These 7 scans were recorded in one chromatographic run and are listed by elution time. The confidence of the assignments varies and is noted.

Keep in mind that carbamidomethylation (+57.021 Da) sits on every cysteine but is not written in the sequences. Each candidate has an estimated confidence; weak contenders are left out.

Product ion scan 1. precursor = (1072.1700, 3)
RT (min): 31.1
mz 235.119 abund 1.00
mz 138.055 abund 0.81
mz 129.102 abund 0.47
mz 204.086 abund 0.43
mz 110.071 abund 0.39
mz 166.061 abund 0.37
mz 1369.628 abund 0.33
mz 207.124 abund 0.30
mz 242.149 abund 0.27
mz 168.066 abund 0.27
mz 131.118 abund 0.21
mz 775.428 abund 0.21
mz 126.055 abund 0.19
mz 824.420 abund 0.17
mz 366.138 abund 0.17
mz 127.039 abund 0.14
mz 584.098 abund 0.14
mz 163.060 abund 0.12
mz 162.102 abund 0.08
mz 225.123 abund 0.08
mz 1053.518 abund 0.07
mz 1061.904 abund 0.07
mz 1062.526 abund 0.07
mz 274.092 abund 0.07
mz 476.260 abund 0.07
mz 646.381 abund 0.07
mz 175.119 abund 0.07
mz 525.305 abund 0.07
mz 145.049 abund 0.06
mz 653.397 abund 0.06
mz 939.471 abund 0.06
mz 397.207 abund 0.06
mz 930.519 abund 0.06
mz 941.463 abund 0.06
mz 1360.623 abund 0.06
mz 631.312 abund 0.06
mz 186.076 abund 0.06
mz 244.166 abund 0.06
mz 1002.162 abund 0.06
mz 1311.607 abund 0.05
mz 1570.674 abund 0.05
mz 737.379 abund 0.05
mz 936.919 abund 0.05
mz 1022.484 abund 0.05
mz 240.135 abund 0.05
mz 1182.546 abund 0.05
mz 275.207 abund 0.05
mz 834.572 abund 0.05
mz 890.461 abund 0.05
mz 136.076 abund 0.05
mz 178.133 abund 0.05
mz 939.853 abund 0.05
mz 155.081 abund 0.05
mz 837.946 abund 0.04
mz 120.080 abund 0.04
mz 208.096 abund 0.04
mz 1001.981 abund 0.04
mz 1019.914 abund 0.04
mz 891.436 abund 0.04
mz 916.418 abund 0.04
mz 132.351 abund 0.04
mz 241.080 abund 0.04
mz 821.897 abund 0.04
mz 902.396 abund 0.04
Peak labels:
110.071,imm(H)
129.102,y1-H2O+
136.076,imm(Y)
225.123,b2-NH3+
242.149,b2+
275.207,y2+
397.207,PGLE internal
476.260,b4+
525.305,PGLEK internal
646.381,y6+
653.397,PGLEKK internal
775.428,y7+
890.461,y8+
1053.518,y9+
1311.607,y11+
1360.623,y23-H2O++
1369.628,y23++
Proposed peptides: {"LQPHPGLEKKEEEEEEEEYDEGSNLKK picked at isotope +1": "90%"}
Intensity explained: 28%; Species: Homo sapiens; Order taken from the database: L1-Q2, P3-H4, P5-E16, G22-L25

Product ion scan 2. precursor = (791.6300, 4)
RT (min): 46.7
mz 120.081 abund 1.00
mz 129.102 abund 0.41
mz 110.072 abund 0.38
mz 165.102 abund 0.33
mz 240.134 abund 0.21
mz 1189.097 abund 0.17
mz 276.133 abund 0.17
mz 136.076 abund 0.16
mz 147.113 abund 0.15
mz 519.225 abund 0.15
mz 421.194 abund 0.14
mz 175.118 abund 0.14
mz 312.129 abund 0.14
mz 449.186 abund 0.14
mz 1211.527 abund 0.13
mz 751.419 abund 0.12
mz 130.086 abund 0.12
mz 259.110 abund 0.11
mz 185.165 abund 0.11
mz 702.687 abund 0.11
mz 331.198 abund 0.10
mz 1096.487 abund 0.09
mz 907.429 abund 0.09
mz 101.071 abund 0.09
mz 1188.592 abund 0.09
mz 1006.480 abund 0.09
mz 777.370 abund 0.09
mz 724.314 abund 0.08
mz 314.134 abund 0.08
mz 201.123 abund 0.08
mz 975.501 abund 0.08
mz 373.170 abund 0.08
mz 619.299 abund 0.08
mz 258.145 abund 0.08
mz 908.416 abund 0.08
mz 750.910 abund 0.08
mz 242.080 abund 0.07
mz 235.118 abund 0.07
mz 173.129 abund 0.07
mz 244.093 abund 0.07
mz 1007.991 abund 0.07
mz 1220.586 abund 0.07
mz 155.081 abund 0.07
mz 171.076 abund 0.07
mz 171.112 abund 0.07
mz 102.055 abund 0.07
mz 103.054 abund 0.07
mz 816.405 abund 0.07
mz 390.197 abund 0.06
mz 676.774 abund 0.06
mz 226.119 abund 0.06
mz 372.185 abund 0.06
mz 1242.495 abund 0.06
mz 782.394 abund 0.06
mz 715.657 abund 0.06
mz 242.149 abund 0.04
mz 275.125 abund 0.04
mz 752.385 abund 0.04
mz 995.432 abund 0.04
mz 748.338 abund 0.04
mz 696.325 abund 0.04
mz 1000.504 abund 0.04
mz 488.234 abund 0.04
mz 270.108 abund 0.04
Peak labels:
101.071,imm(Q)
102.055,imm(E)
110.072,imm(H)
120.081,imm(F)
129.102,y1-H2O+
130.086,y1-NH3+
136.076,imm(Y)
147.113,y1+
259.110,b2-NH3+
276.133,b2+
312.129,SSH internal
314.134,PTD internal
372.185,y3-H2O+
373.170,y3-NH3+
390.197,y3+
449.186,SSHH internal
519.225,b9++
724.314,b6+
1006.480,b25+++
1220.586,y20++
Proposed peptides: {"FQSSHHPTDITSLDQYVERM[Oxidation]KEKQDK": "60%"}

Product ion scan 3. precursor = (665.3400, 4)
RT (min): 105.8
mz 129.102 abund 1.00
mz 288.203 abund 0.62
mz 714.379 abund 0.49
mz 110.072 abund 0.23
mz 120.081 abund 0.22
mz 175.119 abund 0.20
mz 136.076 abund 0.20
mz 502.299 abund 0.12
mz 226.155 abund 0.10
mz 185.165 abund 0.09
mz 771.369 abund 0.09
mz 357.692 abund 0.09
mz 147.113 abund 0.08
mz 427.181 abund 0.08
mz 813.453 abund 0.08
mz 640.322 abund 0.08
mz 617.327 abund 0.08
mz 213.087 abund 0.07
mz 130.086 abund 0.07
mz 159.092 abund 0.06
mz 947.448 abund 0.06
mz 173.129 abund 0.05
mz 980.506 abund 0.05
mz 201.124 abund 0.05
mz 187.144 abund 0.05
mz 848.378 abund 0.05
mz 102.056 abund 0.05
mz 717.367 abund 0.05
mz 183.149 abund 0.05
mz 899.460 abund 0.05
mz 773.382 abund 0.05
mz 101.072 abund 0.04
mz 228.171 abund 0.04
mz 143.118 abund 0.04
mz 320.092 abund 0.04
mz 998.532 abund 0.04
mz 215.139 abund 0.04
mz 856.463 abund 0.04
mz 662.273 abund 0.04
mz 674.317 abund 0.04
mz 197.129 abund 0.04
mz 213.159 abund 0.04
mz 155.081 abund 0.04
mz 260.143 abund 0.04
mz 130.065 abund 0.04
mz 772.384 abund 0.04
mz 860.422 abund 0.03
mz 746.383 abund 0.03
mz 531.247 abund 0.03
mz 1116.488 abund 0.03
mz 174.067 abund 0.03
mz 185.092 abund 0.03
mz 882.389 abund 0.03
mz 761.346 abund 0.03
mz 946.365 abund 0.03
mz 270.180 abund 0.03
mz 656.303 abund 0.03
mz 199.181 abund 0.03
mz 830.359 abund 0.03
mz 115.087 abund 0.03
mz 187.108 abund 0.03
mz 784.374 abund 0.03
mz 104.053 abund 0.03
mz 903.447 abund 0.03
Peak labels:
102.056,imm(E)
104.053,imm(M)
175.119,y1+
228.171,b2+
288.203,y2+
320.092,GDM[Oxidation] internal
357.692,y6++
427.181,PDVD internal
502.299,y4+
617.327,y5+
662.273,b6+
714.379,y6+
761.346,b7+
813.453,y7+
830.359,b8-H2O+
848.378,b8+
856.463,y15++
947.448,b9+
980.506,b10-CH4SO+
Proposed peptides: {"VKGDM[Oxidation]DVSVPKVEGEMKVPDVDIR": "90%"}
Intensity explained: 39%; Species: Homo sapiens; Order taken from the database: V1-K2, G3-D6, P10-K17, V21-D22

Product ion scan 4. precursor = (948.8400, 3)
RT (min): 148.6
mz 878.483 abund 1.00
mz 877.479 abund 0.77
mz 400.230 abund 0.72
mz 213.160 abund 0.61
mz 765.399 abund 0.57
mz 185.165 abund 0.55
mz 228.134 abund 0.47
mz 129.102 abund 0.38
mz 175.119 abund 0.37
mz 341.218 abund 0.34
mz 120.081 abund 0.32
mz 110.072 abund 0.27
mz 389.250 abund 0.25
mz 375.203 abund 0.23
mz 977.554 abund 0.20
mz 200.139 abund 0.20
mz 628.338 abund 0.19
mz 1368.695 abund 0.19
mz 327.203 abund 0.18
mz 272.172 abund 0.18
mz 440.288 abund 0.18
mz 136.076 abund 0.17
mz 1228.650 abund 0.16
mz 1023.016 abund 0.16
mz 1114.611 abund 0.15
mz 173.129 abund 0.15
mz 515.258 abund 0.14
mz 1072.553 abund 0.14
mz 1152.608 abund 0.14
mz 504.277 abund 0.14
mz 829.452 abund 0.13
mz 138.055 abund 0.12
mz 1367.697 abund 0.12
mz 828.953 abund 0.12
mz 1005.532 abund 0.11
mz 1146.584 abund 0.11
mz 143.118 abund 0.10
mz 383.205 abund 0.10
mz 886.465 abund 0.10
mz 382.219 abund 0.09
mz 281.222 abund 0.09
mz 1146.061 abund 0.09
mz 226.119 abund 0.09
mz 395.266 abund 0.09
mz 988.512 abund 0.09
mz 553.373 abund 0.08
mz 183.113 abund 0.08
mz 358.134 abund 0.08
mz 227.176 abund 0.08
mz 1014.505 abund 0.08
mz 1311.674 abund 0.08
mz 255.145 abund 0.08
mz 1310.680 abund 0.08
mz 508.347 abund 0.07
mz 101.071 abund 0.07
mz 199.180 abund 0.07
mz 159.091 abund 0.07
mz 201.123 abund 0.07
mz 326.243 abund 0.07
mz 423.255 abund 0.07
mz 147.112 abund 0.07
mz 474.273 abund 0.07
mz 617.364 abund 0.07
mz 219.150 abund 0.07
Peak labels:
101.071,imm(Q)
110.072,imm(H)
120.081,imm(F)
175.119,y1+
185.165,a2+
199.180,LI-CO internal
200.139,IN-CO internal
213.160,b2+
226.119,QP internal
227.176,LI internal
228.134,IN internal
255.145,y2-NH3+
272.172,y2+
326.243,b3+
341.218,LIN internal
375.203,NLF internal
382.219,y3-H2O+
383.205,y6++
400.230,y3+
423.255,b4-NH3+
440.288,b4+
474.273,NLFV internal
515.258,y4+
553.373,b5+
628.338,y5+
765.399,y6+
828.953,y14++
829.452,y14++ iso1
878.483,y7+
886.465,y15++
977.554,y8+
1014.505,y18-NH3++
1023.016,y18++
1072.553,y19++
1114.611,y9+
1228.650,y10+
1310.680,y11-NH3+
1311.674,y11-NH3+ iso1
Proposed peptides: {"VLINLFVGTDDKNSVNHVIHIDQPR picked at isotope +1": "85%"}
Intensity explained: 69%; Species: Homo sapiens; Order taken from the database: V1-L2, G8-D10, K12-V15

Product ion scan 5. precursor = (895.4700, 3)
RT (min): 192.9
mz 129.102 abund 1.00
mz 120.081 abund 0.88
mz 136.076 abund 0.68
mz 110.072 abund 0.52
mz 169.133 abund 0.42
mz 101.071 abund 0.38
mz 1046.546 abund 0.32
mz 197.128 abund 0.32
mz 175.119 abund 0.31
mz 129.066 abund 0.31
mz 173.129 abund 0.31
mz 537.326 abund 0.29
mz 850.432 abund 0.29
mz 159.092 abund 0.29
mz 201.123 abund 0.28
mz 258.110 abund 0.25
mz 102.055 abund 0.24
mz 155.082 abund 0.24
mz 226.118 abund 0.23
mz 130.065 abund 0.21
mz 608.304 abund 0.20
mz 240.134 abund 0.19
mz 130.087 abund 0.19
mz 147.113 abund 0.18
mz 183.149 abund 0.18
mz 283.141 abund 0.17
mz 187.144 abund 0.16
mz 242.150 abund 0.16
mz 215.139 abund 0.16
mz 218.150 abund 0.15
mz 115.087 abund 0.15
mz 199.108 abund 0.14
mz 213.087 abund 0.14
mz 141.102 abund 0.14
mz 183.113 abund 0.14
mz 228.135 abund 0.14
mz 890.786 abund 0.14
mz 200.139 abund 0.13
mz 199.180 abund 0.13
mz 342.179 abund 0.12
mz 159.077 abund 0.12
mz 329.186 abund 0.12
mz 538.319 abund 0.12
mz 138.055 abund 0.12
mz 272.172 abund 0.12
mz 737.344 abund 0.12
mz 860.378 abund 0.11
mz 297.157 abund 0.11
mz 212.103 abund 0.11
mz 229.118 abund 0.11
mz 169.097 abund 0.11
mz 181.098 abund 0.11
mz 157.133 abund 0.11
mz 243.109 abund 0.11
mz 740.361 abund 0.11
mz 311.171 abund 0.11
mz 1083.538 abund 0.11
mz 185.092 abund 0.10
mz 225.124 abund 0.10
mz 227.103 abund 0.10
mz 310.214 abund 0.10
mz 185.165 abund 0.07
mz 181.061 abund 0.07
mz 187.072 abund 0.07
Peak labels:
101.071,a2+
102.055,imm(E)
120.081,imm(F)
129.066,b2+
129.102,y1-H2O+
130.087,y1-NH3+
147.113,y1+
200.139,y2-H2O+
201.123,y2-NH3+
218.150,y2+
258.110,b3+
310.214,PVL internal
311.171,NPV internal
342.179,VNQ internal
608.304,y6+
737.344,y7+
850.432,y8+
1046.546,y10+
1083.538,b10+
Proposed peptides: {"GAEVNQVKEQLLQSNPVLEAFGN[Deamidated]AK": "90%"}
Intensity explained: 40%; Species: Homo sapiens; Order taken from the database: G1-A2, V4-Q10, L11-N15, P16-V17, A20-N23

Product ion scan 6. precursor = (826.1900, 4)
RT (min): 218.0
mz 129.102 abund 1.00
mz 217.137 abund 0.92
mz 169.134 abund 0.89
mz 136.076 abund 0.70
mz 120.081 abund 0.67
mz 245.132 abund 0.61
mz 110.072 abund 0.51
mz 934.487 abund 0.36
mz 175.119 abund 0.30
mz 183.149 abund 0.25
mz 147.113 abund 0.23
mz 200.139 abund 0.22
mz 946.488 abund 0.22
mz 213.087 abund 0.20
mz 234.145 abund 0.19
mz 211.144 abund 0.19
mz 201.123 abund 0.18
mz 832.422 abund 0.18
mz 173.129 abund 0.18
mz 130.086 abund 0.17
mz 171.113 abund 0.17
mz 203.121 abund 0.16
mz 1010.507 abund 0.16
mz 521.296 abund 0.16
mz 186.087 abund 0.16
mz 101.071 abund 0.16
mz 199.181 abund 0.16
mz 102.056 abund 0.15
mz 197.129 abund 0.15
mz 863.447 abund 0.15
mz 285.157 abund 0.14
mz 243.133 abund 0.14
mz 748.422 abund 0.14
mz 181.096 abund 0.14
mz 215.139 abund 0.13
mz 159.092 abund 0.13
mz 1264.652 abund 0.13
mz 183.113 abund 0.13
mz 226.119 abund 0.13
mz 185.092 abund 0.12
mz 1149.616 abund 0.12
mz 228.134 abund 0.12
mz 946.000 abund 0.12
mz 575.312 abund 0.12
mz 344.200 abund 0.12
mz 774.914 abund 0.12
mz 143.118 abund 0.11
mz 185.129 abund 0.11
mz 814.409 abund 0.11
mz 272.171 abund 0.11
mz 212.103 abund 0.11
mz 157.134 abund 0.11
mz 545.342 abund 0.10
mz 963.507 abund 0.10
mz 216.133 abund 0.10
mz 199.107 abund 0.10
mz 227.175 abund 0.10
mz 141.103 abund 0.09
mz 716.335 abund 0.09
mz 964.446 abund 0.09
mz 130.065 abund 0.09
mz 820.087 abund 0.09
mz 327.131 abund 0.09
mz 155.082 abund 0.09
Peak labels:
101.071,imm(Q)
102.056,imm(E)
129.102,y1-H2O+
130.086,y1-NH3+
147.113,y1+
216.133,y2-H2O+
217.137,a2+
234.145,y2+
245.132,b2+
285.157,VAN internal
344.200,b3+
521.296,y5+
575.312,y11++
748.422,y7+
863.447,y8+
934.487,y9+
1149.616,y11+
1264.652,y12+
Proposed peptides: {"IMVANIEEVLQRGEALSALDSKAN[Deamidated]NLSSLSK": "85%"}
Intensity explained: 37%; Species: Homo sapiens; Order taken from the database: I1-M2, A4-L19, S21-K22, N25-L26, S27-L29

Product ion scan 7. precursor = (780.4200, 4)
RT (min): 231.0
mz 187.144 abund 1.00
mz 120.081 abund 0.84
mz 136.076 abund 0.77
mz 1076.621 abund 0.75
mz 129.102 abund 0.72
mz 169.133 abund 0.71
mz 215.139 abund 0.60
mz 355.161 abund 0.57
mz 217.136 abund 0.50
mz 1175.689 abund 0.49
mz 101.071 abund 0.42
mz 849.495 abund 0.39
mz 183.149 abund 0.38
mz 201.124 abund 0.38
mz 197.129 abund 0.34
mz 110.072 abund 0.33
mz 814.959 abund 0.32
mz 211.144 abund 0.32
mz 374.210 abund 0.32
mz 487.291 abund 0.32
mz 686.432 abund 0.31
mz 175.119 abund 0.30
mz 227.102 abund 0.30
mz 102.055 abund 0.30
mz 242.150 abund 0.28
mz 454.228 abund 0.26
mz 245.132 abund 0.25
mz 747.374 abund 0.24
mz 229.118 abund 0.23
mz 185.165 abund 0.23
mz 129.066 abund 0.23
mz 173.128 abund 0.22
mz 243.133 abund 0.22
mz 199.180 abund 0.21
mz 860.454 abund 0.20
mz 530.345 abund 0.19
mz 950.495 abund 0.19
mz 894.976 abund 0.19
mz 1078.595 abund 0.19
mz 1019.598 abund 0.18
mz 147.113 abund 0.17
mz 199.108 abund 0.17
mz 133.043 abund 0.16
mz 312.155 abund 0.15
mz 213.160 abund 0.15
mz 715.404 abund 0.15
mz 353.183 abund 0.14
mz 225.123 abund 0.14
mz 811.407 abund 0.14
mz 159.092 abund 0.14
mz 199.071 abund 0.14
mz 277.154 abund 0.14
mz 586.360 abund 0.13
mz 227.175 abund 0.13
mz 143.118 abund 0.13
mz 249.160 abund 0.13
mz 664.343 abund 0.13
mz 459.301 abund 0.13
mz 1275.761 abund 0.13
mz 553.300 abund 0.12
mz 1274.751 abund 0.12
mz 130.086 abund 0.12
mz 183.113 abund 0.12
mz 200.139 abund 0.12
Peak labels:
101.071,imm(Q)
102.055,imm(E)
129.102,y1-H2O+
130.086,y1-NH3+
133.043,imm(C(cam))
136.076,imm(Y)
147.113,y1+
217.136,a2+
245.132,b2+
355.161,PEQ internal
374.210,PIY internal
454.228,PEQV internal
487.291,PIYL internal
530.345,y4+
553.300,PEQVV internal
586.360,PIYLV internal
686.432,y6+
715.404,PIYLVE internal
747.374,b6+
814.959,y15++
849.495,y7+
860.454,b7+
894.976,y16++
950.495,y17-NH3++
1019.598,y9+
1076.621,y10+
1175.689,y11+
1274.751,y12+
1275.761,y12+ iso1
Proposed peptides: {"LMEPIYLVEIQCPEQVVGGIYGVLNRK picked at isotope +1": "90%"}
Intensity explained: 49%; Species: Homo sapiens; Order taken from the database: L1-M2, E3-Y6, V8-Q11, P13-Q15, G19-I20, G22-V23, L24-R26

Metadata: Source organism: Homo sapiens. The sample: material: primary fibroblasts; treatment: untreated control; extract: cytoplasmic fraction; method: LC-MS/MS data-dependent, Q Exactive, label-free. Digestion enzyme: trypsin. Note that fragmentation was by HCD.